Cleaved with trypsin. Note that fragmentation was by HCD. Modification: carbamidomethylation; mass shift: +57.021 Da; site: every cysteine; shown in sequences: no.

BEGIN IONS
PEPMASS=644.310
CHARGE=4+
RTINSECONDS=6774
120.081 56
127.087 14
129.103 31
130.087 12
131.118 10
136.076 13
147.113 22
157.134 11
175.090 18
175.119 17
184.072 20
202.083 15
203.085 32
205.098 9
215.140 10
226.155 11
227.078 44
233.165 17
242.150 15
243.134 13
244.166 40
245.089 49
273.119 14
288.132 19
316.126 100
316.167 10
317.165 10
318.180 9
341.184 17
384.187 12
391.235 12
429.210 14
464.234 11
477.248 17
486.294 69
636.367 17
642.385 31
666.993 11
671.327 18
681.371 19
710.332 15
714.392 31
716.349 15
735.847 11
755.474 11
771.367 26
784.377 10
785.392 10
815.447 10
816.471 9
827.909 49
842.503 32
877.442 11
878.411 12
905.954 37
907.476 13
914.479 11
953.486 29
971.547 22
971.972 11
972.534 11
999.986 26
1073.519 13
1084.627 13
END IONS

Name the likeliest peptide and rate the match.
[Carbamyl]-SNAIFGMGVLAEHGGHPAQEHFPK
Probability correct: 99%

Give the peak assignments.
120.081 = Imm-F; 129.103 = y_1-18; 130.087 = y_1-17; 147.113 = y_1; 205.098 = int(FG); 226.155 = y_2-18; 227.078 = b_2-18; 244.166 = y_2; 245.089 = b_2; 288.132 = a_3; 316.126 = b_3; 318.180 = int(IFG); 391.235 = y_3; 429.210 = b_4; 477.248 = y_8(2+); 666.993 = y_19(3+); 671.327 = y_12(2+); 735.847 = y_13(2+); 771.367 = y_14(2+); 785.392 = y_6; 827.909 = y_15(2+); 877.442 = y_16(2+); 905.954 = y_17(2+); 953.486 = y_8; 999.986 = y_19(2+); 1073.519 = y_20(2+)

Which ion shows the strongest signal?
The peak at m/z 316.126 is the ion b_3, which here means the first 3 residues (SNA), charge 1+.

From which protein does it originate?
Importin-4 (IPO4, Q8TEX9), residues 917 to 940.

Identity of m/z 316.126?
The peak at m/z 316.126 is the ion b_3, which here means the first 3 residues (SNA), charge 1+.

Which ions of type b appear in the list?
b2, b3 and b4.